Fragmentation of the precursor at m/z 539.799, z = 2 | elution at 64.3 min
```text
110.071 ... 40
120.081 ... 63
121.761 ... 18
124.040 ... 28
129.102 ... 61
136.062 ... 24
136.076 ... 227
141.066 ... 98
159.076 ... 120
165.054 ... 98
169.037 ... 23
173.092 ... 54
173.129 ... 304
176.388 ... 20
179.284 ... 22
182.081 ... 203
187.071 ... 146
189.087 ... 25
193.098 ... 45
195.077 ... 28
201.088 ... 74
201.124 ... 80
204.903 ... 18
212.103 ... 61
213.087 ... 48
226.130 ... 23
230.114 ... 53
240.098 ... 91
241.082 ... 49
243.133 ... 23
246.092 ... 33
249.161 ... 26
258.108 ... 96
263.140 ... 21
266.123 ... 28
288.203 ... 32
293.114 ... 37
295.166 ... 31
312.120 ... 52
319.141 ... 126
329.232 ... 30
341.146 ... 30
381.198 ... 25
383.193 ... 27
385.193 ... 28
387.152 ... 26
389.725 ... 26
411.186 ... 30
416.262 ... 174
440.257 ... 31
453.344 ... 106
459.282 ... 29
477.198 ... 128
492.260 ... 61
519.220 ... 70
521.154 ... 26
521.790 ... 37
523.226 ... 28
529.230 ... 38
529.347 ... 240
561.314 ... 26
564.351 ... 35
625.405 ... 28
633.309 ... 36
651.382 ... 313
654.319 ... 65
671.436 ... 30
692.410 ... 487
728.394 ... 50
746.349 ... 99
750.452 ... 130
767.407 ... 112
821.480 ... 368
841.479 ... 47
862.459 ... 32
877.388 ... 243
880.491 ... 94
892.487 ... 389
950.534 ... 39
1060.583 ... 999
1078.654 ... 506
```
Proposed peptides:
* QEAVSRILY, 99%
PTMs: none | Formula: C48H79N13O15 | Theoretical neutral mass: 1077.5819 Da | Bond coverage: 7 of 8 | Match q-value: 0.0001 | Taxon: Homo sapiens | Stretches of unproven order: R6-I7
Peak assignments: y5 = 651.38, immonium Y = 136.08, y1 = 182.08, y6 = 750.45, b7-NH3 = 767.41, b2 = 258.11, b8-NH3 = 880.49, b2-H2O = 240.10, b6-NH3 = 654.32, a2 = 230.11, b3-NH3 = 312.12, b2-NH3 = 241.08, y8 = 950.53, y4 = 564.35, b8-H2O++ = 440.26, y2 = 295.17, b4-NH3 = 411.19
Looks chimeric with: GEAEYIQRL [z=2] - b2 = 187.07, y2 = 288.20, b4 = 387.15, y3 = 416.26, y4 = 529.35, y5 = 692.41, y7 = 892.49

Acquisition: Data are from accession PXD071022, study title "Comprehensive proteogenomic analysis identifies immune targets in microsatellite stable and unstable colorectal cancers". Sampled organism(s): Homo sapiens. Conditions of this sample: material: primary tumor tissue (sigmoid colon); clinical group: colon adenocarcinoma; extract: HLA class I peptides (W6/32 immunoprecipitation). Protease treatment was omitted before the peptides were measured. Instrument: Orbitrap Ascend.